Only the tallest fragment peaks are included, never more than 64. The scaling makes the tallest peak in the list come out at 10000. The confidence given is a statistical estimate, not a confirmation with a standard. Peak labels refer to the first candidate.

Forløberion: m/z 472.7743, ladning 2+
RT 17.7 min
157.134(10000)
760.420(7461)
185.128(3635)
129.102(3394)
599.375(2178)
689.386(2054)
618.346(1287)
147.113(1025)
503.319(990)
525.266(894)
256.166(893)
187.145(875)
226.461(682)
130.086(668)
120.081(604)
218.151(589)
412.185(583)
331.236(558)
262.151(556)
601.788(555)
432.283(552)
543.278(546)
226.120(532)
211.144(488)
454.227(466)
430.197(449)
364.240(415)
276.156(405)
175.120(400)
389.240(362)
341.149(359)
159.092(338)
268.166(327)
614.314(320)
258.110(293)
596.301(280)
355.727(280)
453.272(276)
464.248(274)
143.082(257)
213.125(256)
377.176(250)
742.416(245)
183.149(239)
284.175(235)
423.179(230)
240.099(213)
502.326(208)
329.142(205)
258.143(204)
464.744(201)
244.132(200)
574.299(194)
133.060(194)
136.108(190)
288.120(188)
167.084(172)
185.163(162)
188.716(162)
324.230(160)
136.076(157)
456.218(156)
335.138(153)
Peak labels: 129.102: y1-H2O, 130.086: y1-NH3, 143.082: AA internal, 147.113: y1, 157.134: a2, 185.128: b2, 218.151: y2, 256.166: b3, 258.110: AAD internal, 288.120: DAT internal, 331.236: y3, 432.283: y4, 503.319: y5, 596.301: b7-H2O, 614.314: b7, 618.346: y6, 689.386: y7, 742.416: y8-H2O, 760.420: y8
Peptide matches:
1. AIAADATLAK	confident
Mods: none; Chemical formula: C41H73N11O14; Theoretical neutral mass: 943.5338 Da; Error: +0.2 ppm; Cleavages seen: 8 of 9; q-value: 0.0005; Order not shown by the fragments: A1-I2

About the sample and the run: Recorded for this sample: organism: Mycobacterium smegmatis; material: cell lysate immunoprecipitate; treatment: anti-FLAG pull-down; time: 12 h growth. The proteins were cleaved with trypsin. Spectra were recorded on orbitrap using HCD fragmentation.